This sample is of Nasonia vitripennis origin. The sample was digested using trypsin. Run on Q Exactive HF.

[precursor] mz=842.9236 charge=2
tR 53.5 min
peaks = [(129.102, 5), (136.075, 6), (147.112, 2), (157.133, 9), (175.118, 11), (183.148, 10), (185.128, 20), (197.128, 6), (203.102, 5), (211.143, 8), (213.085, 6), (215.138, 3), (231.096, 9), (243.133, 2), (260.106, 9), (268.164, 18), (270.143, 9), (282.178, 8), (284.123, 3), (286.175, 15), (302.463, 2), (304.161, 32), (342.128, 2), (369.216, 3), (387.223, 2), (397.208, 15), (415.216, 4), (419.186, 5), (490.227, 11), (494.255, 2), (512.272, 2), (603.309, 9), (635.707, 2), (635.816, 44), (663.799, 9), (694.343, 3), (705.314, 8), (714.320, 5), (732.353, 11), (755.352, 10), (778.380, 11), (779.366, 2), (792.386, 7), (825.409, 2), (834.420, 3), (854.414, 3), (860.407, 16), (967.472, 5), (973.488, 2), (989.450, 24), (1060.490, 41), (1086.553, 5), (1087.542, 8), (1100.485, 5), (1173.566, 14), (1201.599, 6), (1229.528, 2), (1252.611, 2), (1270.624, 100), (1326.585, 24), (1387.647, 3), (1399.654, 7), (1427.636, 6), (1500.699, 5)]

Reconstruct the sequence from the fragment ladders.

Given a precursor m/z of 842.9236 and a charge of 2+, the neutral mass equals 1683.833 Da.

y ladder, starting at 19.018 for water plus a proton, read from the C-terminus:
y1 175.118: +156.100 = R
y2 304.161: +129.043 = E
y3 419.186: +115.025 = D
y4 490.227: +71.041 = A
y5 603.309: +113.082 = L/I
y6 732.353: +129.044 = E
y7 860.407: +128.054 = Q
y8 989.450: +129.043 = E
y9 1060.490: +71.040 = A
y10 1173.566: +113.076 = L/I
y11 1270.624: +97.058 = P
y12 1399.654: +129.030 = E
y13 1500.699: +101.045 = T
Spacing between the final y ion and MH+: 184.14 = a gap, perhaps A + L/I

Series: b; read from: N-terminus; start: a proton (1.007):
b2 185.128: +184.121 = a gap, perhaps A + L/I
b3 286.175: +101.047 = T
b4 415.216: +129.041 = E
b5 512.272: +97.056 = P

These steps get as far as <gap 184.121>TEPLAEQELADER, leaving the gaps open. Read L as L or I.

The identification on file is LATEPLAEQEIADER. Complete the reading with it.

Gap 184.121 -> LA (184.121)
The peptide's calculated mass is 1683.832 Da.

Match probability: 99%
Annotated peaks:
a2 157.133
y1 175.118
PL-CO internal 183.148
b2 185.128
TE-CO internal 203.102
PL internal 211.143
TE-H2O internal 213.085
EI-CO internal 215.138
TE internal 231.096
EI internal 243.133
b3-H2O 268.164
PLA internal 282.178
b3 286.175
y2 304.161
a4 387.223
b4-H2O 397.208
b4 415.216
y3 419.186
y4 490.227
b5-H2O 494.255
b5 512.272
y5 603.309
y11 2+ 635.816
y6 732.353
prec-NH3 2+ 834.420
y7 860.407
y8 989.450
y9 1060.490
y10 1173.566
y11-H2O 1252.611
y11 1270.624
y12 1399.654
y13 1500.699